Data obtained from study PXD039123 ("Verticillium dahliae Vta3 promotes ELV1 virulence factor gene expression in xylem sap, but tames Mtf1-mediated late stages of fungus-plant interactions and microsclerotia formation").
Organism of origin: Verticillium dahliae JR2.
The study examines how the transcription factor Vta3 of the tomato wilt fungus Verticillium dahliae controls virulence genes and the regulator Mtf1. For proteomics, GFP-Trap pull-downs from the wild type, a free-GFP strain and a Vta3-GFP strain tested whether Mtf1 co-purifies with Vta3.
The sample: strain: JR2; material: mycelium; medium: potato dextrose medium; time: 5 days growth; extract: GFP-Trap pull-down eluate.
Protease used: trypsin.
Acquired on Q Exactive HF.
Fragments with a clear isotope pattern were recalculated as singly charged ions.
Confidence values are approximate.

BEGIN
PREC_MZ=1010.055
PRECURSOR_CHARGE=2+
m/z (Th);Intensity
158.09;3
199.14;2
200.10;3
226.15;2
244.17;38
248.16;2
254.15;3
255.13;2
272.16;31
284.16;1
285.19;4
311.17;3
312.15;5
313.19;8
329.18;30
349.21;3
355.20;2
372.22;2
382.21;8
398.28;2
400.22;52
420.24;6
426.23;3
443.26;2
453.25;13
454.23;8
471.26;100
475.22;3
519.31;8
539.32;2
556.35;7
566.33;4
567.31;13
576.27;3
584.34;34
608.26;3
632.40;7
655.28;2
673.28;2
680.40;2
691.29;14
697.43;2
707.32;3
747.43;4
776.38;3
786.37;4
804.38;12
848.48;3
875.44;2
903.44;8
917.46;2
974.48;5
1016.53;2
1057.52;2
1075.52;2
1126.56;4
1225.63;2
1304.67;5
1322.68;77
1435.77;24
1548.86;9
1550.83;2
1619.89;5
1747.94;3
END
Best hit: [+57.0215]-TLGAAIIPVDYTDIVATTK
Est. probability: 30%
Fragment matches:
* 200.10 = int. GAA
* 244.17 = a2
* 248.16 = y2
* 254.15 = b2-18
* 272.16 = b2
* 311.17 = b3-18
* 312.15 = int. PVD
* 313.19 = int. LGAA
* 329.18 = b3
* 349.21 = y3
* 372.22 = a4
* 382.21 = b4-18
* 400.22 = b4
* 420.24 = y4
* 443.26 = a5
* 453.25 = b5-18
* 471.26 = b5
* 475.22 = int. PVDY
* 519.31 = y5
* 556.35 = a6
* 566.33 = b6-18
* 576.27 = int. PVDYT
* 584.34 = b6
* 632.40 = y6
* 691.29 = int. PVDYTD
* 697.43 = b7
* 747.43 = y7
* 848.48 = y8
* 1126.56 = y10
* 1225.63 = y11
* 1304.67 = y12-18
* 1322.68 = y12
* 1435.77 = y13
* 1548.86 = y14
* 1619.89 = y15
* 1747.94 = y17